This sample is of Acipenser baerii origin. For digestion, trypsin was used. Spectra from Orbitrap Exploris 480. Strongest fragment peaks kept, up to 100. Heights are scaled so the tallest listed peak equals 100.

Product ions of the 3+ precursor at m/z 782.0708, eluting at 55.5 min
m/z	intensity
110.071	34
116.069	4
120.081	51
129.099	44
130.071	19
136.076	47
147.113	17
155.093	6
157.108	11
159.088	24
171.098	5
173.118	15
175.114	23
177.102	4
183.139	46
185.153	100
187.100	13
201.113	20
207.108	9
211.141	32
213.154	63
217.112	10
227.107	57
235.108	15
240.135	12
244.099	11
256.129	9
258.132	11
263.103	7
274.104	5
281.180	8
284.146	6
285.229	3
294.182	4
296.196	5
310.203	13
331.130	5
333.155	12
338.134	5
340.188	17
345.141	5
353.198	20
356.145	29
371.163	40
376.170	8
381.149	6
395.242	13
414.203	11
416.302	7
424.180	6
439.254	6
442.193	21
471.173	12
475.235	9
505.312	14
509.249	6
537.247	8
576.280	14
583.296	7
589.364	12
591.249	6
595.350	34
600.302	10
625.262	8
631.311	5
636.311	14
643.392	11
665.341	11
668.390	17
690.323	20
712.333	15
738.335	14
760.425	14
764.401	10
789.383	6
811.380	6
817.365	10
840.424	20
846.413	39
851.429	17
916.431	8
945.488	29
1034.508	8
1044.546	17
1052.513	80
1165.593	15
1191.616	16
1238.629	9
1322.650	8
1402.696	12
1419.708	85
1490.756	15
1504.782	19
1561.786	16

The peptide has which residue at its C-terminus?
Tyrosine, symbol Y.

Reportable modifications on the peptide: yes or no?
Modifications to report: none.

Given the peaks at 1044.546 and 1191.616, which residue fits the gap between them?
The residue matching the gap of 147.070 is phenylalanine (F), residue mass 147.068.

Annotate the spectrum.
576.280 y4, 690.323 y5 +N, 789.383 y6 +V, 846.413 y7 +G, 945.488 y8 +V, 1044.546 y9 +V, 1191.616 y10 +F, 1322.650 y11 +M, 1419.708 y12 +P, 1490.756 y13 +A, 668.390 b7, 1402.696 y12-NH3, 256.129 int(SAP), 274.104 int(SAD), 345.141 int(SADA), 376.170 int(PMF), 381.149 int(NHE), 442.193 int(PSADA), 475.235 int(PMFV), 509.249 int(NHEK), 110.071 H immonium, 120.081 F immonium, 136.076 Y immonium

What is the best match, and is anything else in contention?
VIISAPSADAPMFVVGVNHEKY [very strong, 99%]

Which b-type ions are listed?
b7.

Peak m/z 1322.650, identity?
m/z: 1322.650 | Ion: y11 | Description: the last 11 residues (MFVVGVNHEKY), charge 1+

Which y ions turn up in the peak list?
y4, y5, y6, y7, y8, y9, y10, y11, y12 and y13.

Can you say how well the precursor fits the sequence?
The error is -1.2 ppm, given a calculated m/z of 782.0717.